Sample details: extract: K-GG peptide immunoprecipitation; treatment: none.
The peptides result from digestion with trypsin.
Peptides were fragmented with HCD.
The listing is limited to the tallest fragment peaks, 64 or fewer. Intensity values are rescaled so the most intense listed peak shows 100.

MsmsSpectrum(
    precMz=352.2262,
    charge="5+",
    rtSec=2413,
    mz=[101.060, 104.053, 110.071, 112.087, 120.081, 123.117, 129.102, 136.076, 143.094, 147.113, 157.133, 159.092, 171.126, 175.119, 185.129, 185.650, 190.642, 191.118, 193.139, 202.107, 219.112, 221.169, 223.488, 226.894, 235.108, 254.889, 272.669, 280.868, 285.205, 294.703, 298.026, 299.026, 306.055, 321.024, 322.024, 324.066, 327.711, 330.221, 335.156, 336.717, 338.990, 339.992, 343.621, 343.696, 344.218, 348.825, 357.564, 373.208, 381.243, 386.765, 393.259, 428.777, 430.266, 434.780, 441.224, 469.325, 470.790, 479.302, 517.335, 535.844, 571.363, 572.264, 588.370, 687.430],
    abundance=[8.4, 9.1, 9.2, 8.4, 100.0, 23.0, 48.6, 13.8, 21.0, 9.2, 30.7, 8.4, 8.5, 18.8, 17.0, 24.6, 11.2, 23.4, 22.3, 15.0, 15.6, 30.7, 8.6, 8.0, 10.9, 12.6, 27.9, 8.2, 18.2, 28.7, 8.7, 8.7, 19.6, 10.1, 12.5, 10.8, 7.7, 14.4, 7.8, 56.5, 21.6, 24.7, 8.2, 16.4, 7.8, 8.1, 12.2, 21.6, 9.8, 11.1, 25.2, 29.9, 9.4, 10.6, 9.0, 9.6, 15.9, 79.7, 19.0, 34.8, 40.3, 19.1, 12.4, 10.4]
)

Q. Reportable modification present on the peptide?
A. None to report.

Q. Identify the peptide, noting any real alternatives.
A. RKIAFAITAIKGVGRR (confidence 0.99)

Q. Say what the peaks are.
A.
- 175.119: y1 +R
- 272.669: y5^2
- 336.717: y6^2 +K
- 393.259: y7^2 +I
- 428.777: y8^2 +A
- 479.302: y9^2 +T
- 535.844: y10^2 +I
- 357.564: y10^3
- 571.363: y11^2 +A
- 381.243: y11^3
- 430.266: y12^3 +F
- 285.205: b2 +RK
- 469.325: b4 +IA
- 687.430: b6 +FA
- 344.218: b6^2
- 470.790: y9-NH3^2
- 190.642: b3-H2O^2
- 348.825: precursor-NH3^5
- 157.133: internal IA-CO
- 185.129: internal IA
- 191.118: internal AF-CO
- 219.112: internal AF
- 112.087: imm R-NH3
- 120.081: imm F

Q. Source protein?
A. Small ribosomal subunit protein uS13 (RPS18, P62269), residues 24 to 39.

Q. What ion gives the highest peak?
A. At m/z 120.081: imm F, corresponding to the immonium ion of phenylalanine.

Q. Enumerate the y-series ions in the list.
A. y1, y5, y6, y7, y8, y9, y10, y11 and y12.